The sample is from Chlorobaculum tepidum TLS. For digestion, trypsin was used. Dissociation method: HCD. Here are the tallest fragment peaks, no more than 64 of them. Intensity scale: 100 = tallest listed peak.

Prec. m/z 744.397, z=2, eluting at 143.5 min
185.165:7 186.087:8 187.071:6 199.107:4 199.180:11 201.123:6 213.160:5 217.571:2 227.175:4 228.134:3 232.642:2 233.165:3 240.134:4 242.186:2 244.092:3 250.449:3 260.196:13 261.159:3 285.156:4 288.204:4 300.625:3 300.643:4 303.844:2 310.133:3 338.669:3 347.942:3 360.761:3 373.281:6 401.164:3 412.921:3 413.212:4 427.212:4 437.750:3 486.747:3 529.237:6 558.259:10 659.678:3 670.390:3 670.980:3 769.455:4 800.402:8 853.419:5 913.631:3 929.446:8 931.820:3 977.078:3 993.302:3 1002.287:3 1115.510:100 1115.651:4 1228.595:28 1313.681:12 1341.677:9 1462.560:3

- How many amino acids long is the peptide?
  Residue count: 13.

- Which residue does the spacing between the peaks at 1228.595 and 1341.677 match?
  They sit 113.082 apart, and that matches leucine or isoleucine (L/I) (residue mass 113.084).

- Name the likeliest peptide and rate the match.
  GEEGRPNIFDIIK - very strong, 99%

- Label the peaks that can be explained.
  m/z 260.20: y(2) +IK
m/z 373.28: y(3) +I
m/z 1115.65: y(9)
m/z 187.07: b(2) +GE
m/z 529.24: b(5) +EGR
m/z 853.42: b(8) +PNI
m/z 427.21: b(8)++
m/z 1115.51: b(10) +FD
m/z 558.26: b(10)++
m/z 1228.60: b(11) +I
m/z 1341.68: b(12) +I
m/z 242.19: y(2)-H2O
m/z 1313.68: a(12)
m/z 199.18: int(II-CO)
m/z 227.18: int(II)
m/z 228.13: int(NI)
m/z 233.17: int(IF-CO)
m/z 261.16: int(IF)

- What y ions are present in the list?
  y2, y3 and y9.

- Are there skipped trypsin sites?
  Missed sites: 0.

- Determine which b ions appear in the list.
  b2, b5, b8, b10, b11 and b12.